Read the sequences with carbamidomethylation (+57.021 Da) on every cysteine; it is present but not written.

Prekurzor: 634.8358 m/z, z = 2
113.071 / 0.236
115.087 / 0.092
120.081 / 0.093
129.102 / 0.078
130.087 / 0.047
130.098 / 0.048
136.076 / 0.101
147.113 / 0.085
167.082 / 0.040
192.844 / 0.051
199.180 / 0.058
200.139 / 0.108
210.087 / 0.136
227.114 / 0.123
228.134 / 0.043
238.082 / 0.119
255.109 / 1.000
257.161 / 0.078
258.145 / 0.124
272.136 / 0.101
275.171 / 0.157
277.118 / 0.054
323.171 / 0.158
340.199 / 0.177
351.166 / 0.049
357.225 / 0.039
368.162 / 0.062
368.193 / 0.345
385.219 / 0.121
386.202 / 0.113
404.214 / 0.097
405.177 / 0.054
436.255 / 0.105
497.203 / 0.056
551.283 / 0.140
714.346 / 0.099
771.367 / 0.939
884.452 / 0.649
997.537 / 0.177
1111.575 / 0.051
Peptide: R[Deamidated]NIIGYFEQK - secure
Mods: citrullination on R1 | Monoisotopic mass: 1267.6561 Da | Precursor mass error: +0.8 ppm | Intensity explained: 79% | Protein: Endoplasmic reticulum resident protein 44 (ERP44, Q9BS26) | Location: 161-170 | Organism: Homo sapiens | Residues the ladder does not order: none
Ions assigned:
113.071 / 0.236 "?"
115.087 / 0.092 "?"
120.081 / 0.093 "imm. F"
129.102 / 0.078 "y(1)-H2O"
130.087 / 0.047 "y(1)-NH3"
130.098 / 0.048 "a(1)"
136.076 / 0.101 "imm. Y"
147.113 / 0.085 "y(1)"
167.082 / 0.040 "?"
192.844 / 0.051 "?"
199.180 / 0.058 "?"
200.139 / 0.108 "NI-CO internal"
210.087 / 0.136 "?"
227.114 / 0.123 "?"
228.134 / 0.043 "NI internal"
238.082 / 0.119 "?"
255.109 / 1.000 "b(2)-NH3"
257.161 / 0.078 "y(2)-H2O"
258.145 / 0.124 "y(2)-NH3"
272.136 / 0.101 "b(2)"
275.171 / 0.157 "y(2)"
277.118 / 0.054 "FE internal"
323.171 / 0.158 "?"
340.199 / 0.177 "?"
351.166 / 0.049 "?"
357.225 / 0.039 "a(3)"
368.162 / 0.062 "GYF internal"
368.193 / 0.345 "b(3)-NH3"
385.219 / 0.121 "b(3)"
386.202 / 0.113 "y(3)-H2O"
404.214 / 0.097 "y(3)"
405.177 / 0.054 "FEQ internal"
436.255 / 0.105 "?"
497.203 / 0.056 "GYFE internal"
551.283 / 0.140 "y(4)"
714.346 / 0.099 "y(5)"
771.367 / 0.939 "y(6)"
884.452 / 0.649 "y(7)"
997.537 / 0.177 "y(8)"
1111.575 / 0.051 "y(9)"

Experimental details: Species sampled: Homo sapiens. The sample: material: saliva; clinical group: healthy; fraction: 6. Proteolytic enzyme: trypsin. The experiment used HCD for fragmentation.